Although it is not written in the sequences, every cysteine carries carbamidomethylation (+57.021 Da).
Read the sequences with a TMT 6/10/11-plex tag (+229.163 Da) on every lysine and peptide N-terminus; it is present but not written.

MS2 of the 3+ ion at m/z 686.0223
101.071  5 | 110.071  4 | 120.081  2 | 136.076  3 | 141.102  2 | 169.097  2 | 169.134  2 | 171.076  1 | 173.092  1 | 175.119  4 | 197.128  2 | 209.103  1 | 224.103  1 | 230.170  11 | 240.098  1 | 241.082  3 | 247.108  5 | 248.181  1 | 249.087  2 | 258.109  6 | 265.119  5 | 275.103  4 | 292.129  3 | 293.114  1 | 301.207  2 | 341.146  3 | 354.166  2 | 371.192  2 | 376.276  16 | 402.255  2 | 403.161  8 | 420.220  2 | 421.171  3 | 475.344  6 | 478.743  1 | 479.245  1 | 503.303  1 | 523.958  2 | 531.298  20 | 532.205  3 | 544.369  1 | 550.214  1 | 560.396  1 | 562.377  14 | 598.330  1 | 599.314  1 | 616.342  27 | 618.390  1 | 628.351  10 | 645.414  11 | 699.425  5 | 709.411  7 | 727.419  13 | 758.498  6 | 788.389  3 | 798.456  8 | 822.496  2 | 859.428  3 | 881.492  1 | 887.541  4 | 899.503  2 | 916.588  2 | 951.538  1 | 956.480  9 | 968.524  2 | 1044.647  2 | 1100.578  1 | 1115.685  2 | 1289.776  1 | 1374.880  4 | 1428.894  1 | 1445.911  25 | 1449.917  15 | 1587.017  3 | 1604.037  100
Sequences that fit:
1. ATEPVATSNPAGDPVGSTR, probability 0.99
Monoisotopic mass: 2055.0436 Da; Precursor error: +0.7 ppm; Share of listed intensity explained: 32%; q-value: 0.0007; Protein match: Inverted formin-2 (INF2, Q27J81); Protein positions: 1010-1028; Species: Homo sapiens; Observed mass: 2055.045 Da
Interpreted peaks: [(175.119, "y1"), (230.170, "intact tag"), (301.207, "b1"), (341.146, "int. PAGD"), (402.255, "b2"), (420.220, "y4"), (478.743, "y10(2+)"), (479.245, "y10(2+) isotope"), (503.303, "a3"), (531.298, "b3"), (598.330, "y6-H2O"), (599.314, "y6-NH3"), (616.342, "y6"), (628.351, "b4"), (699.425, "a5"), (709.411, "b5-H2O"), (727.419, "b5"), (788.389, "y8"), (798.456, "b6"), (859.428, "y9"), (881.492, "b7-H2O"), (899.503, "b7"), (956.480, "y10"), (968.524, "b8-H2O"), (1100.578, "b9")]

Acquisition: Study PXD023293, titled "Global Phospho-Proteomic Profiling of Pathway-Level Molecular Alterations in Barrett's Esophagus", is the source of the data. Organism: Homo sapiens. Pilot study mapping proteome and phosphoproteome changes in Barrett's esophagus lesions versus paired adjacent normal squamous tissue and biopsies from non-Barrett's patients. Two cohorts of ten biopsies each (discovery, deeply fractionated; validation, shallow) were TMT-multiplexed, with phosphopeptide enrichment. The sample: material: esophageal biopsy; multiplexed: Barrett's esophagus, paired adjacent normal and non-Barrett's control biopsies. Digestion enzyme: trypsin. The spectra were recorded on Q Exactive HF-X. Fragment m/z values are singly charged equivalents where a charge could be assigned, and as recorded otherwise.